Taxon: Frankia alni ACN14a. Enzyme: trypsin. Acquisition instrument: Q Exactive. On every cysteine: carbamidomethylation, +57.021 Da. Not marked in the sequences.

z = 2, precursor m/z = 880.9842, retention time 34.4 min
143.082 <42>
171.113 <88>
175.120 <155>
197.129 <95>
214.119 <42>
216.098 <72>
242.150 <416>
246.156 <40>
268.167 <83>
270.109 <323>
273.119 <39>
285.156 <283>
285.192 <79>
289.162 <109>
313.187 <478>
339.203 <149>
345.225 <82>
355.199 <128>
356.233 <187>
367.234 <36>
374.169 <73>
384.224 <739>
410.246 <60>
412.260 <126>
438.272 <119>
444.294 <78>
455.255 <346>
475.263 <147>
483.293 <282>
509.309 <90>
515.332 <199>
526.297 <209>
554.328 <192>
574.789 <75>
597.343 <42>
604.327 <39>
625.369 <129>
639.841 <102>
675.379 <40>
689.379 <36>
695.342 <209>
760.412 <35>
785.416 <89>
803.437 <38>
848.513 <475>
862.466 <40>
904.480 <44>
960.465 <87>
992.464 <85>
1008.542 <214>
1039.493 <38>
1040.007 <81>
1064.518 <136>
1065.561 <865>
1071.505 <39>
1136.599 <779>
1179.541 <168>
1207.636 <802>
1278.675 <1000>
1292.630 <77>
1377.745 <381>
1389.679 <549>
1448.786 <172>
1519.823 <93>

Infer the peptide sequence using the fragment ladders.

Precursor m/z = 880.9842, charge = 2+, neutral mass = 1759.954 Da.

Beginning at water plus a proton (19.018), read the y ions from the C-terminus:
y1 175.120: +156.102 = R
y2 246.156: +71.036 = A
y3 345.225: +99.069 = V
y4 444.294: +99.069 = V
y5 515.332: +71.038 = A
y ion 848.513: +333.181 = a stretch that the mass alone does not identify
y ion 1008.542: +160.029 = C(+57.02)
y ion 1065.561: +57.019 = G
y ion 1136.599: +71.038 = A
y ion 1207.636: +71.037 = A
y ion 1278.675: +71.039 = A
y ion 1377.745: +99.070 = V
y ion 1448.786: +71.041 = A
y ion 1519.823: +71.037 = A
Final y -> MH+: 241.14 = tentatively L/I + Q, order unknown

Starting from a proton (1.007), the b series reads from the N-terminus:
b2 143.082: +142.075 = a mass that would fit A + A
b3 242.150: +99.068 = V
b4 313.187: +71.037 = A
b5 384.224: +71.037 = A
b6 483.293: +99.069 = V
b7 554.328: +71.035 = A
b8 625.369: +71.041 = A

Sequence with mass gaps: <gap 142.075>VAAVAAAGC<gap 333.181>AVVAR.

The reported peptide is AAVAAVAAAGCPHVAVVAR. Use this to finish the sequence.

142.075: AA, 142.074 by calculation
333.181: PHV, 333.180 by calculation
Total: 1759.952 Da calculated, 1759.954 Da from the precursor.

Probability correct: 99%
Peaks accounted for:
175.120: y1
246.156: y2
345.225: y3
444.294: y4
515.332: y5
848.513: y8
1008.542: y9
1065.561: y10
1136.599: y11
1207.636: y12
604.327: y12^2+
1278.675: y13
639.841: y13^2+
1377.745: y14
689.379: y14^2+
1448.786: y15
1519.823: y16
760.412: y16^2+
143.082: b2
242.150: b3
313.187: b4
384.224: b5
483.293: b6
554.328: b7
625.369: b8
285.192: a4
171.113: internal AV
214.119: internal AAA
Probably co-isolated: SANTPLDCTQTVSVGGR, charge 2, m/z 881.93; its peaks: b3 273.119, y3 289.162, b4 374.169, y5 475.263, y7 675.379, y8 803.437, y9 904.480, y10 1064.518, y11 1179.541, y12 1292.630, y13 1389.679